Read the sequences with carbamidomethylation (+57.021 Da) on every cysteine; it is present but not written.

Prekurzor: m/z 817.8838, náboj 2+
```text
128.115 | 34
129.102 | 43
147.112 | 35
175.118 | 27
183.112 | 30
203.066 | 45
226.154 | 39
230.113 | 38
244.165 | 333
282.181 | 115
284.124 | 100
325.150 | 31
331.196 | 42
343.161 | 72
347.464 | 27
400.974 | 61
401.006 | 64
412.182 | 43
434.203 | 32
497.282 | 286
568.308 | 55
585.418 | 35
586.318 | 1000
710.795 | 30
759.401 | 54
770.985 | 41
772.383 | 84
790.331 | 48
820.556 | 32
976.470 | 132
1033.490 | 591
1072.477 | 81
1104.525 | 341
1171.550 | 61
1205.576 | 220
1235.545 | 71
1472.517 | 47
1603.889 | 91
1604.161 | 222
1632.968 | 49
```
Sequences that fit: {"DSVGATAGGFADPSASPK": "99%"}
Elemental formula: C69H107N19O27; Monoisotopic mass: 1633.7584 Da; Error: -3.3 ppm; Share of listed intensity explained: 67%; Bond coverage: 10 of 17; Protein's organism: Schistosoma mansoni; Observed mass: 1633.753 Da; Stretches of unproven order: D1-S2, V3-A5, G9-F10, A11-D12, P13-A15
Labelled peaks:
586.318,y6
1033.490,y11
1104.525,y12
244.165,y2
1205.576,y13
976.470,y10
284.124,b3-H2O
772.383,y8
343.161,internal PSAS
568.308,y6-H2O
203.066,b2
412.182,b5-H2O
129.102,y1-H2O
331.196,y3
226.154,y2-H2O
230.113,internal GAT
147.112,y1

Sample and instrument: Sample species: Schistosoma mansoni. The sample: material: esophageal fragment of adult worm; time: adult, 45 days after mouse infection. The proteins had been digested by trypsin. These spectra were measured on Q Exactive HF.